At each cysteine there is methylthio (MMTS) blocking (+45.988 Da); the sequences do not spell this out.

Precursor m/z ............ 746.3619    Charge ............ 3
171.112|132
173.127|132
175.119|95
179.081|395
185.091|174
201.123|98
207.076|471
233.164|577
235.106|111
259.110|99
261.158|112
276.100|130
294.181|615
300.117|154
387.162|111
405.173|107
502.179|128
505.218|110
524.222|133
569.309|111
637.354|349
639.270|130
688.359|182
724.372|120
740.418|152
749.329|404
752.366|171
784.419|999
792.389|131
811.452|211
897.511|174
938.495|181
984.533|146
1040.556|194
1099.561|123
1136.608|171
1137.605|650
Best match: FLGSSM(ox)LPSDSDSLFETLFK 90%
Modifications: oxidation on M6 | Mass error: +1.3 ppm | Intensity explained: 52% | Bonds covered: 9 of 19 | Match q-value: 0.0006 | Organism: Saccharomyces cerevisiae | Measured neutral mass: 2236.064 Da | Stretches of unproven order: F1-L2, G3-M6, P8-S11, E16-L18, F19-K20
Interpreted peaks: y2+ 294.181; y5+ 637.354; y6+ 784.419; y7+ 897.511; y8+ 984.533; y9+ 1099.561; b2+ 261.158; b6+ 639.270; b7+ 752.366; b7-CH4SO+ 688.359; a2+ 233.164; int LG 171.112; int SL-CO 173.127; int PS 185.091; int SL 201.123; int PSD 300.117; int PSDSD 502.179

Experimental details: Sampled organism(s): Saccharomyces cerevisiae. Sample details: material: whole cell lysate, affinity pulldown eluate; medium: YPD; time: mid-exponential phase. The protease used was trypsin. The spectra were recorded on Q Exactive.